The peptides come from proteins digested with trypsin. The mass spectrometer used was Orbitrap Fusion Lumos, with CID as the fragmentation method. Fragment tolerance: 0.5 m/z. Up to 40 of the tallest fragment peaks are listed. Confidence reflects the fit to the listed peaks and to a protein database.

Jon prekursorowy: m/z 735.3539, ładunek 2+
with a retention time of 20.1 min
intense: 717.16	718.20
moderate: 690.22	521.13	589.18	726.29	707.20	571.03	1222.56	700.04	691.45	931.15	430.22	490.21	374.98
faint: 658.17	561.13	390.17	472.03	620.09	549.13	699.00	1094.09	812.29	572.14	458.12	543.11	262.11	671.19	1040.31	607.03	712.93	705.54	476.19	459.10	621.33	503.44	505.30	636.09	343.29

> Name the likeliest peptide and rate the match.
SRADVESWYQTK, 98%

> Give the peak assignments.
430.22 b4
521.13 y4-H2O or y8 2+
658.17 b6
707.20 y5-H2O
717.16 a7
726.29 prec-H2O 2+
812.29 y6
931.15 b8
1040.31 y8
1222.56 b10

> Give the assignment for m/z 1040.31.
Ion y8 is the peak at m/z 1040.31: the last 8 residues (VESWYQTK), charge 1+.